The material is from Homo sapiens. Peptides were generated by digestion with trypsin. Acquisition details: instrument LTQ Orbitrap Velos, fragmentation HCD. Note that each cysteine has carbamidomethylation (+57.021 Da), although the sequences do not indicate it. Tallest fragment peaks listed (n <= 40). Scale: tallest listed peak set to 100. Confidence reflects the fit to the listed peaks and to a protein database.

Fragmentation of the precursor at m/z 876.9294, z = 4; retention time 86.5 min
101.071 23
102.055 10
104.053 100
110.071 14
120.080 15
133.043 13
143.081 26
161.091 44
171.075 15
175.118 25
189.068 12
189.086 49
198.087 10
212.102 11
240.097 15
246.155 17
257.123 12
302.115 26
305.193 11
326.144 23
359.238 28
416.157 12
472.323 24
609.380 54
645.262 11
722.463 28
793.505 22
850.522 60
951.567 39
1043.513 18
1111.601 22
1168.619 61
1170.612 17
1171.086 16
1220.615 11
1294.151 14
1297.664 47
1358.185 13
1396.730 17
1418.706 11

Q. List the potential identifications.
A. TSMGGTQQQFVEGVRMEEIVEGCTGALHILAR (99%)

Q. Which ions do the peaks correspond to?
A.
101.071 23 imm. Q
102.055 10 imm. E
104.053 100 imm. M
110.071 14 imm. H
120.080 15 imm. F
133.043 13 imm. C(cam)
143.081 26 unassigned
161.091 44 a2
171.075 15 b2-H2O
175.118 25 y1
189.068 12 int. MG
189.086 49 b2
198.087 10 unassigned
212.102 11 unassigned
240.097 15 unassigned
246.155 17 y2
257.123 12 int. QQ
302.115 26 b3-H2O
305.193 11 y5++
326.144 23 unassigned
359.238 28 y3
416.157 12 b5-H2O
472.323 24 y4
609.380 54 y5
645.262 11 b7-H2O
722.463 28 y6
793.505 22 y7
850.522 60 y8
951.567 39 y9
1043.513 18 y28+++
1111.601 22 y10
1168.619 61 y11
1170.612 17 unassigned
1171.086 16 unassigned
1220.615 11 unassigned
1294.151 14 unassigned
1297.664 47 y12
1358.185 13 unassigned
1396.730 17 y13
1418.706 11 unassigned

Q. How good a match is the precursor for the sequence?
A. Theoretical m/z = 876.9313, thus error = -2.1 ppm.

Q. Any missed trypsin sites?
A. 1 missed, following R15.